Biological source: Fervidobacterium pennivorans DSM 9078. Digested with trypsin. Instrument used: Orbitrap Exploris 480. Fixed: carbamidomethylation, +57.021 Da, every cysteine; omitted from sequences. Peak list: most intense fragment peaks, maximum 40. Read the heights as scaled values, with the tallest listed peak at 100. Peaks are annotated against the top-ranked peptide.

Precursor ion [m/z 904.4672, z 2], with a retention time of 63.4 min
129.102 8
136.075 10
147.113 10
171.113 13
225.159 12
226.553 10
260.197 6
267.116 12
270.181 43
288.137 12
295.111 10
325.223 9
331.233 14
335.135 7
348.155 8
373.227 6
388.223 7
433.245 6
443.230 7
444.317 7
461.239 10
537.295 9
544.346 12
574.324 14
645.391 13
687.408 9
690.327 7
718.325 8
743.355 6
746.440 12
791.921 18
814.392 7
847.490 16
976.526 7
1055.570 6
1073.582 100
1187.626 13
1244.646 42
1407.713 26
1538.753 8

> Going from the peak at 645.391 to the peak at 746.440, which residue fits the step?
Peak-to-peak difference 101.049; matches threonine (T), residue mass 101.048.

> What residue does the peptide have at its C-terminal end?
It is lysine (K).

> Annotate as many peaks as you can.
129.102: y1-H2O, 136.075: imm(Y), 147.113: y1, 171.113: b2, 260.197: y2, 267.116: int MY-CO, 270.181: b3, 288.137: int GVM, 295.111: int MY, 331.233: y3, 335.135: int YGN, 537.295: y11 2+, 544.346: y6, 645.391: y7, 718.325: b7-NH3, 746.440: y8, 814.392: b8-H2O, 847.490: y9, 976.526: y10, 1055.570: y11-H2O, 1073.582: y11, 1187.626: y12, 1244.646: y13, 1407.713: y14, 1538.753: y15

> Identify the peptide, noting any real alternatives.
1. IGVMYGNPETTTGGVALK | secure